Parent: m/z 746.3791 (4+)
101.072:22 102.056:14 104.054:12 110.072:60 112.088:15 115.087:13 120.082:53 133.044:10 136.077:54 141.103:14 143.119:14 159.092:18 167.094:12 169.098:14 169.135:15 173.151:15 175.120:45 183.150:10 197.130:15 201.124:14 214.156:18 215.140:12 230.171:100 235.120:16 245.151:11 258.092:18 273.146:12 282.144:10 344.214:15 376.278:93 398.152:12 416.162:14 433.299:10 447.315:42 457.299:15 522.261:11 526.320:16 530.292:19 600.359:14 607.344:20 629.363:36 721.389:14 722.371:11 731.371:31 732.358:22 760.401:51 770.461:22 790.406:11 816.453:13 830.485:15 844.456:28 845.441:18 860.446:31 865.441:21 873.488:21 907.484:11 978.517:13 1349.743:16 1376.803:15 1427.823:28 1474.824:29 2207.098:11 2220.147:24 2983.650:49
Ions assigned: 175.120 [y1 +R]; 522.261 [y4 +EAF]; 865.441 [y7 +TEL]; 978.517 [y8 +I]; 344.214 [b1 +[TMT6plex]-N]; 530.292 [b2 +W]; 629.363 [b3 +V]; 760.401 [b4 +M]; 873.488 [b5 +I]; 102.056 [immonium E]; 104.054 [immonium M]; 110.072 [immonium H]; 112.088 [immonium R-17]; 120.082 [immonium F]; 159.092 [immonium W]; 230.171 [whole tag]
Candidate peptides:
#1 [TMT6plex]-NWVMIP[Oxidation]HVTNHDEADITELEAFR - 20%
#2 [TMT6plex]-NWVMIPHVTNH[Oxidation]DEADITELEAFR - 20%
#3 [TMT6plex]-NWVMIPH[Oxidation]VTNHDEADITELEAFR - 20%
#4 anything else - 40%
The peaks do not settle the modification site.

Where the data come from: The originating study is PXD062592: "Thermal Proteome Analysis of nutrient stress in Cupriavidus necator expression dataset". Sampled organism(s): Cupriavidus necator H16. The sample: strain: H16; material: cells. Digest: trypsin. The mass spectrometer used for acquisition was Q Exactive. Fragments with a clear isotope pattern were recalculated as singly charged ions.